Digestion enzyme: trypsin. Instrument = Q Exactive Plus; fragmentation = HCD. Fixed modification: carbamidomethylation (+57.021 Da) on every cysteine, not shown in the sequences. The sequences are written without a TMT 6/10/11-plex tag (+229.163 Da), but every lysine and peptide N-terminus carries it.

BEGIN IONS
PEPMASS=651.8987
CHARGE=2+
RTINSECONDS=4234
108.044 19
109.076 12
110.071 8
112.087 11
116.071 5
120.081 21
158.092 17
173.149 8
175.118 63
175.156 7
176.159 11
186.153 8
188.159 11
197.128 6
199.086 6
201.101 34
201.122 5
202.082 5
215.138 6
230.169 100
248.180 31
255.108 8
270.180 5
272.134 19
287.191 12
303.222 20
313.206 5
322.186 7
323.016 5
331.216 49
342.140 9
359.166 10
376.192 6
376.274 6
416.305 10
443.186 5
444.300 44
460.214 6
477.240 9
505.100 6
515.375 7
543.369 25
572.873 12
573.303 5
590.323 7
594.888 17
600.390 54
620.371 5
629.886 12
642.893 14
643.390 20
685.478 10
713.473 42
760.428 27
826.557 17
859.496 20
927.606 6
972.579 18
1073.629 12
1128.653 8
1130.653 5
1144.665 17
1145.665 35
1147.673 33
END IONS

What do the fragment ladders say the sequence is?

With m/z 651.8987 and charge 2+, the precursor has a neutral mass of 1301.783 Da.

y ions in order from the C-terminus, measured from water plus a proton (19.018):
y1 175.118: +156.100 = R
y3 376.192: +201.074 = a mass that would fit N + S
y4 477.240: +101.048 = T
y5 590.323: +113.083 = L/I
y7 760.428: +170.105 = a mass that would fit A + V, or G + L/I
y8 859.496: +99.068 = V
y9 972.579: +113.083 = L/I
Step from the last y ion to MH+: 330.21 = T with the terminal +229.16

b ladder, starting at 1.007 for a proton, read from the N-terminus:
b1 331.216: +330.209 = T with the terminal +229.16
b2 444.300: +113.084 = L/I
b3 543.369: +99.069 = V
b4 600.390: +57.021 = G
b5 713.473: +113.083 = L/I
b6 826.557: +113.084 = L/I
b7 927.606: +101.049 = T
Delta mass, final b ion to full peptide (MH+ minus water): 357.17 = an open gap

Combined: TLVGLLT<201.074>R. These steps give only the mass of each gap. Any L could be I.

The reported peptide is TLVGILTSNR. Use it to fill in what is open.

Gap 201.074 -> SN (201.075)
Its calculated mass is 1301.787 Da, and the precursor gives 1301.783.

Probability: 99%
Fragment ions:
ion	m/z
whole tag	230.169
y1+	175.118
b4+	600.390
b1+	331.216
b2+	444.300
b5+	713.473
y7+	760.428
b3+	543.369
a1+	303.222
y8+	859.496
parent-NH3++	643.390
y2-NH3+	272.134
y9+	972.579
y1-NH3+	158.092
b6+	826.557
parent-H2O++	642.893
imm R-NH3	112.087
a2+	416.305
y3-NH3+	359.166
a5+	685.478
y4+	477.240
y5+	590.323
a3+	515.375
y4-NH3+	460.214
y3+	376.192
int. LT	215.138
b7+	927.606
int. LT-H2O	197.128
int. LVG	270.180
y5-NH3+	573.303
int. SN	202.082